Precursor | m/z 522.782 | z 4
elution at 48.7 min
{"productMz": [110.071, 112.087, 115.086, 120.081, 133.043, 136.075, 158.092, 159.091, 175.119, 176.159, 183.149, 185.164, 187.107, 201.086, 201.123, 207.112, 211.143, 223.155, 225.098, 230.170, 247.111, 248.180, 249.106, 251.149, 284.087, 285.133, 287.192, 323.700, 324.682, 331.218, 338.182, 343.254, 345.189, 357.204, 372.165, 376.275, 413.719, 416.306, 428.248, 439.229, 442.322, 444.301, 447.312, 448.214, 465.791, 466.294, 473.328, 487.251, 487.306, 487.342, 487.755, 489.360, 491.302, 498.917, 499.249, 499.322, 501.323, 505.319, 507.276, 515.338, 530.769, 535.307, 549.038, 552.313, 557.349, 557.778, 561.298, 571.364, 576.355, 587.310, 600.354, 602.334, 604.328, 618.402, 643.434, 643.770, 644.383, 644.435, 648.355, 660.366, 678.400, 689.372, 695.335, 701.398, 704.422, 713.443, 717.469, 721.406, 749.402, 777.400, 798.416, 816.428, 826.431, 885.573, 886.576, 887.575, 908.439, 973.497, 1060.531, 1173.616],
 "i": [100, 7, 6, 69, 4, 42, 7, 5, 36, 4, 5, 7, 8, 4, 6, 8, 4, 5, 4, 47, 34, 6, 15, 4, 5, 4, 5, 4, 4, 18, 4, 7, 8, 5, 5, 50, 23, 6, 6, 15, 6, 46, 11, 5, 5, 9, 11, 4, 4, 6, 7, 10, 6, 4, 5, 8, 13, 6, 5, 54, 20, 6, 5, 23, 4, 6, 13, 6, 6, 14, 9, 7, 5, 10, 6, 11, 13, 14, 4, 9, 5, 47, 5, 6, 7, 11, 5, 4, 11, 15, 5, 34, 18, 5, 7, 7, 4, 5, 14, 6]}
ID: [+229.1629]-TLAEGDVLSFHHITYR, probability 0.99
Elemental formula: C92[13C]4H147N24[15N]O27
Monoisotopic mass: 2087.1003 Da
Bond coverage: 15 of 15
From protein: Broad substrate specificity ATP-binding cassette transporter ABCG2 (Abcg2, Q7TMS5)
Position in protein: 30-45
Species: Mus musculus
Measured neutral mass: 2087.099 Da
Peak annotations: y1 (175.119); y2 (338.182); y3 (439.229); y4 (552.313); y5 (689.372); y5++ (345.189); y6 (826.431); y6++ (413.719); y7 (973.497); y7++ (487.251); y8 (1060.531); y8++ (530.769); y9 (1173.616); y9++ (587.310); b1 (331.218); b2 (444.301); b3 (515.338); b4 (644.383); b5 (701.398); b6 (816.428); y1-NH3 (158.092); b6-H2O (798.416); a2 (416.306); a3 (487.342); internal-AE (201.086); internal-LS (201.123); internal-HI-CO (223.155); internal-HI (251.149); internal-FH (285.133); internal-SFH (372.165); immonium H (110.071); immonium R-NH3 (112.087); immonium F (120.081); immonium Y (136.075); cleaved tag (230.170)

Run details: Sample species: Mus musculus. Tissue lysis in RIPA, acetone precipitation, trypsin digestion, TMT11plex labelling, ZIC-HILIC glycopeptide enrichment; Vanquish Neo nanoLC, Orbitrap Exploris 240, DDA stepped HCD. The protease used was trypsin. Instrument = Orbitrap Exploris 240; fragmentation = HCD.